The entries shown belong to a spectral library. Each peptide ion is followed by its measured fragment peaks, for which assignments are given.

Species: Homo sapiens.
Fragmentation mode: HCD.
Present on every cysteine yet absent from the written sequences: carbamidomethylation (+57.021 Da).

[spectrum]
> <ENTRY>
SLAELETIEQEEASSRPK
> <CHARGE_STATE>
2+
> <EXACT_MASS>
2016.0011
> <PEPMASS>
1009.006
147.113 = 3 y1
173.129 = 16 a2
175.119 = 5
198.534 = 3
201.087 = 8 int AE
201.123 = 26 b2
220.836 = 3
233.164 = 4
233.939 = 3
243.134 = 4 int EL
244.165 = 10 y2
249.163 = 5
272.160 = 25 b3
314.171 = 16 int LAE
373.208 = 6 a4
383.193 = 5 b4-H2O
401.204 = 48 b4
443.211 = 4 int AELE
444.213 = 4
486.294 = 15 a5
495.848 = 4
496.274 = 7 b5-H2O
514.285 = 9 b5
547.296 = 16
566.282 = 5
574.330 = 23 y5
597.326 = 5
621.325 = 4
625.314 = 6 b6-H2O
643.327 = 15 b6
645.370 = 8 y6
704.368 = 6
708.355 = 8
726.367 = 21 b7-H2O
744.374 = 8 b7
750.726 = 5
752.364 = 7 y13^2
753.380 = 6
774.408 = 19 y7
808.903 = 7 y14^2
839.440 = 8 b8-H2O
873.438 = 5 y15^2
890.950 = 6
903.456 = 25 y8
908.953 = 26 y16^2
909.442 = 17
914.398 = 6
994.512 = 6
1000.011 = 36 p-H2O^2
1000.497 = 7 p-NH3^2
1020.874 = 6
1029.453 = 9
1031.512 = 42 y9
1032.500 = 9
1062.510 = 6
1142.545 = 8 y10-H2O
1160.557 = 100 y10
1163.556 = 15
1165.566 = 7
1273.635 = 43 y11
1308.573 = 20
1309.623 = 5
1357.651 = 7 y12-NH3
1374.685 = 76 y12
1423.713 = 20
1425.743 = 6
1503.736 = 65 y13
1564.729 = 5
1616.816 = 36 y14
Posterior probability: 0.99